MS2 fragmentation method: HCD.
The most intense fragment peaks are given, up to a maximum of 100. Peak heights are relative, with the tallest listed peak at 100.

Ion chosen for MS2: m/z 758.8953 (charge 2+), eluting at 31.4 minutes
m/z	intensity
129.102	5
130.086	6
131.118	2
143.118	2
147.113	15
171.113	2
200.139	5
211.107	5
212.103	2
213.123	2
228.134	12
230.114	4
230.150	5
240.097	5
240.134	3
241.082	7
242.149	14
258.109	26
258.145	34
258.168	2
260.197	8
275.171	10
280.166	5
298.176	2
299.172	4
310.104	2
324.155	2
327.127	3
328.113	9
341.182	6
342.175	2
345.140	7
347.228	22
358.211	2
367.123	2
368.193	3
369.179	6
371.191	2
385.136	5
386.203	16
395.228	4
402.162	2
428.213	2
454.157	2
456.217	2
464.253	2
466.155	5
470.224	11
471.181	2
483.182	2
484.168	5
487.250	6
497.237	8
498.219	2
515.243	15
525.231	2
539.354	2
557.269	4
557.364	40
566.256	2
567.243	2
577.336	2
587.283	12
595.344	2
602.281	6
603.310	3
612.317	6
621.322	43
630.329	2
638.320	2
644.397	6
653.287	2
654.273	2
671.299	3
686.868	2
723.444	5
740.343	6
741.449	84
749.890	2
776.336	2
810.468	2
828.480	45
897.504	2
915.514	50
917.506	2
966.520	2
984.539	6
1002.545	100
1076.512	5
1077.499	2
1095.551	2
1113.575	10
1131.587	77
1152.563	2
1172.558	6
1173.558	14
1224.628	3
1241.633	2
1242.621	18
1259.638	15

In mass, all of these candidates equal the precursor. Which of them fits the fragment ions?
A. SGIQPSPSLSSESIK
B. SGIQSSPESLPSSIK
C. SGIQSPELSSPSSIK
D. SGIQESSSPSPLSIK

D - SGIQESSSPSPLSIK. Matched b and y ions by option: 9 for A, 10 for B, 9 for C and 18 for D.

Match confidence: 0.99
Interpreted peaks: y1-H2O+ at 129.10, y1-NH3+ at 130.09, int(GI-CO) at 143.12, y1+ at 147.11, int(GI) at 171.11, int(QE-CO) at 230.11, a3+ at 230.15, int(QE-H2O) at 240.10, b3-H2O+ at 240.13, int(IQ) at 242.15, int(QE) at 258.11, b3+ at 258.15, y2+ at 260.20, int(SPL-H2O) at 280.17, int(SPL) at 298.18, int(GIQ) at 299.17, int(QES-H2O) at 327.13, int(QES) at 345.14, y3+ at 347.23, a4+ at 358.21, b4-H2O+ at 368.19, b4-NH3+ at 369.18, int(IQE) at 371.19, b4+ at 386.20, int(PSPL) at 395.23, int(GIQE) at 428.21, a5+ at 487.25, b5-H2O+ at 497.24, b5-NH3+ at 498.22, b5+ at 515.24, y5-H2O+ at 539.35, y5+ at 557.36, int(PSPLSI) at 595.34, b6+ at 602.28, y12-H2O++ at 621.32, y12++ at 630.33, y6+ at 644.40, b7-H2O+ at 671.30, y13++ at 686.87, y7-H2O+ at 723.44, y7+ at 741.45, precursor-H2O++ at 749.89, b8+ at 776.34, y8-H2O+ at 810.47, y8+ at 828.48, y9-H2O+ at 897.50, y9+ at 915.51, y10-H2O+ at 984.54, y10+ at 1002.55, y11-H2O+ at 1113.58, y11+ at 1131.59, y12-H2O+ at 1241.63, y12-NH3+ at 1242.62, y12+ at 1259.64